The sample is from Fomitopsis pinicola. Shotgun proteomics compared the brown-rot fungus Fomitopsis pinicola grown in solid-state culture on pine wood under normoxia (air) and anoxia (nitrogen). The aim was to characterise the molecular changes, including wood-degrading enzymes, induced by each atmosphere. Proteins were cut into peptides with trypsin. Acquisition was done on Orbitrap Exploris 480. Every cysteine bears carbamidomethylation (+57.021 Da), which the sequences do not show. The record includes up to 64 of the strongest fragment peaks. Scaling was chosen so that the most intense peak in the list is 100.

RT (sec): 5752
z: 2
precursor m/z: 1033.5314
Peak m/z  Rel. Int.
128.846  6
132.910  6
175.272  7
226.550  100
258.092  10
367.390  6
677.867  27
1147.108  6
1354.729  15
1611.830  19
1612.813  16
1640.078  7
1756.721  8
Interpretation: [Acetyl]-TTPIPCPPSLPFFGHVTR, probability 0.60; or another sequence or form, probability 0.40
Fragment assignments: {"677.867": "y(12)^2", "1354.729": "y(12)", "1611.830": "y(14)"}